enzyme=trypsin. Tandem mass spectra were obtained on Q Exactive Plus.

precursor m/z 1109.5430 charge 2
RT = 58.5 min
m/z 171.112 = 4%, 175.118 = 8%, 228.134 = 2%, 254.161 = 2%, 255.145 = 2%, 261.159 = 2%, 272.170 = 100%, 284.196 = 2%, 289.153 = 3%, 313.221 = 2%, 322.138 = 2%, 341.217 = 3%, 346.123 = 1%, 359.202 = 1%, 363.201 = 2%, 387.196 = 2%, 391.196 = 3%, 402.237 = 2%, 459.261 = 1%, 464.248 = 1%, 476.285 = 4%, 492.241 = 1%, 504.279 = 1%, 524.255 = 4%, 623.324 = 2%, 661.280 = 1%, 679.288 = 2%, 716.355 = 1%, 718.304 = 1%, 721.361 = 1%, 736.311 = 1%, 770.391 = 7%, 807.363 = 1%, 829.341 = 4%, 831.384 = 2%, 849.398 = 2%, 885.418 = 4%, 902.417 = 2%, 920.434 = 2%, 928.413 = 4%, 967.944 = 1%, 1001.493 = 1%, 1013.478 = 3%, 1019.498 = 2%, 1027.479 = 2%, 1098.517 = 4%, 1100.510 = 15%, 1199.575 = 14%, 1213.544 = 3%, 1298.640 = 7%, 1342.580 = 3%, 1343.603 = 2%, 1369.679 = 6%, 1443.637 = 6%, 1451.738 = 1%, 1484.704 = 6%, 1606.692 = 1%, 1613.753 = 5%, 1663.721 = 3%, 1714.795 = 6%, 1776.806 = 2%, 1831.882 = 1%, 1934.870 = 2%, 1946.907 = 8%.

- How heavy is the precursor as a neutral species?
  A neutral mass of 2217.071 Da follows from (m/z − 1.00728) × 2.

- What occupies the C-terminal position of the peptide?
  R (arginine).

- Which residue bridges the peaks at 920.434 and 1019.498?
  A difference of 99.064 is observed; it matches valine (V), residue mass 99.068.

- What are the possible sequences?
  GILGYTEDAVVSQDFVHDPR
ID confidence: confident, 99%
Could also be: none

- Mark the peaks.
  m/z 171.112: b2
m/z 175.118: y1
m/z 254.161: y2-H2O
m/z 255.145: y2-NH3
m/z 272.170: y2
m/z 284.196: b3
m/z 313.221: a4
m/z 322.138: GYT internal
m/z 341.217: b4
m/z 346.123: TED internal
m/z 387.196: y3
m/z 476.285: a5
m/z 504.279: b5
m/z 524.255: y4
m/z 623.324: y5
m/z 716.355: b7-H2O
m/z 770.391: y6
m/z 831.384: b8-H2O
m/z 849.398: b8
m/z 885.418: y7
m/z 902.417: b9-H2O
m/z 920.434: b9
m/z 967.944: y17²⁺
m/z 1001.493: b10-H2O
m/z 1013.478: y8
m/z 1019.498: b10
m/z 1100.510: y9
m/z 1199.575: y10
m/z 1298.640: y11
m/z 1369.679: y12
m/z 1484.704: y13
m/z 1613.753: y14
m/z 1714.795: y15
m/z 1831.882: b17
m/z 1934.870: y17
m/z 1946.907: b18